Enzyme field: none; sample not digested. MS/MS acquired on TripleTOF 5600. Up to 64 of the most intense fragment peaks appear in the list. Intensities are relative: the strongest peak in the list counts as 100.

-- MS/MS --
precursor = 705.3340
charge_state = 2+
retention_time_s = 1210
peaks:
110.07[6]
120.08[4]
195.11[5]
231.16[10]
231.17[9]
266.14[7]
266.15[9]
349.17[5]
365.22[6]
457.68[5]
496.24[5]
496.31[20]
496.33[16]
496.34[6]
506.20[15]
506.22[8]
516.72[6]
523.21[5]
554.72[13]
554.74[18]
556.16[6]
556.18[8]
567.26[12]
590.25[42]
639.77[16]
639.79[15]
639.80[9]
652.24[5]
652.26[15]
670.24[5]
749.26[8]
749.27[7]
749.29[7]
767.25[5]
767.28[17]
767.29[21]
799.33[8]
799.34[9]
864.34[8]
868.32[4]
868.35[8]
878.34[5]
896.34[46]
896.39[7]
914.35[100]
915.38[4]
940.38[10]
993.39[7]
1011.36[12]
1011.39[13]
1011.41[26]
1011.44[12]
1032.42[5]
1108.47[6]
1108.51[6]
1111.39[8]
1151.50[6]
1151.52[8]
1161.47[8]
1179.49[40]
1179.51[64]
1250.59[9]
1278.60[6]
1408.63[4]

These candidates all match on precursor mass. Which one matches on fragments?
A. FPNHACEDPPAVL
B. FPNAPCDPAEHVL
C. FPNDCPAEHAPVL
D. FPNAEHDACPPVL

A, namely FPNHACEDPPAVL. Count of matched b and y ions: 15 for A, 5 for B, 7 for C and 5 for D.

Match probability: 99%
Ions assigned:
imm(H)	110.07
imm(F)	120.08
int. PP	195.11
y2	231.17
int. PPA	266.15
int. PNH	349.17
int. PPAV	365.22
b8(2+)	457.68
b4	496.24
y5	496.31
b9(2+)	506.20
int. PNHAC	523.21
b10(2+)	554.72
b5	567.26
b11(2+)	590.25
b12(2+)	639.79
b6-18	652.26
b7	799.33
b8-18	896.34
y9-18	896.39
b8	914.35
b9-18	993.39
b9	1011.39
b10	1108.47
a11	1151.50
b11-18	1161.47
b11	1179.49
b12	1278.60